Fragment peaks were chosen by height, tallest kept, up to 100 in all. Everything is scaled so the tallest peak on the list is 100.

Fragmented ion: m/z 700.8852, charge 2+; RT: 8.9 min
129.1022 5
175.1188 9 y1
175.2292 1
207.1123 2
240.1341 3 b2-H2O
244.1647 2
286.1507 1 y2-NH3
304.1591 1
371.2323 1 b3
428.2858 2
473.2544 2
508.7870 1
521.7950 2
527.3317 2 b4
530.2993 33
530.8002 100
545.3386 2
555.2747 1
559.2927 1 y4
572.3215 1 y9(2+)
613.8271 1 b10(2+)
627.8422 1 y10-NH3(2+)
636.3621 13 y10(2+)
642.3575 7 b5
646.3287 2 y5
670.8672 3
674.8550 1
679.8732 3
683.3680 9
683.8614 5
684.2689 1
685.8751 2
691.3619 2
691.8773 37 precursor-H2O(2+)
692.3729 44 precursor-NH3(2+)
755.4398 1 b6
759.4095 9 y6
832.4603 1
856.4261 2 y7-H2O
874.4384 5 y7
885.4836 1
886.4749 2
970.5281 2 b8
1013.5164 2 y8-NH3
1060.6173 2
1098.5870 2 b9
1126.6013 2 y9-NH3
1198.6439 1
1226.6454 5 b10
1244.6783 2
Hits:
1) EKIRDLSQQQR - 0.99
Calculated mass: 1399.7532 Da
Intensity explained: 45%
Cleavages seen: 10 of 10
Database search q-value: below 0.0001
From protein: Uncharacterized protein (Amuc_1149, B2UR90)

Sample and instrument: Species of origin: Akkermansia muciniphila ATCC BAA-835. The sample: strain: MucT (ATCC BAA-835); material: cells; medium: basal medium; treatment: vehicle control; time: 21 h. The protein sample was treated with trypsin for digestion. Instrument: Orbitrap Exploris 480; fragmentation: HCD.